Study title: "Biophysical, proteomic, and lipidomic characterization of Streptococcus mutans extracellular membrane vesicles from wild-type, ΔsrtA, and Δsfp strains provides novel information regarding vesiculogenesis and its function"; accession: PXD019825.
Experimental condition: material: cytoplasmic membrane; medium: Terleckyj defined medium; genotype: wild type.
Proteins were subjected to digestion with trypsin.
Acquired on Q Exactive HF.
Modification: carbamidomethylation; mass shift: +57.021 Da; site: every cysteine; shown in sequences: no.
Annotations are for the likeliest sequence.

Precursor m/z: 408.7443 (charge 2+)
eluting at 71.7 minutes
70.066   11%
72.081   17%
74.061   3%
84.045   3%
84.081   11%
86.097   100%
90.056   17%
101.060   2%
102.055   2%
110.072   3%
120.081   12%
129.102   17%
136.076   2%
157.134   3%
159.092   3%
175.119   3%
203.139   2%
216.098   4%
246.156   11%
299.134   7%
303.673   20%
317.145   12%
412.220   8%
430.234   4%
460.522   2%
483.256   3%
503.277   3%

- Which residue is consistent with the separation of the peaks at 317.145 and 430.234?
  The gap is 113.089, which matches leucine or isoleucine (L/I), residue mass 113.084.

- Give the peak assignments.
  y1 +A = 90.06; y2 +L = 203.14; b2 +TN = 216.10; b3 +T = 317.15; b4 +I = 430.23; b3-H2O = 299.13; b4-H2O = 412.22; a1 = 74.06; imm. L/I = 86.10

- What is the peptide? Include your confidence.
  TNTIIALA (confidence 0.98)

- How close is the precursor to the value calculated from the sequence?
  The theoretical m/z is 408.7449, which gives an error of -1.5 ppm.

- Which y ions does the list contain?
  y1 and y2.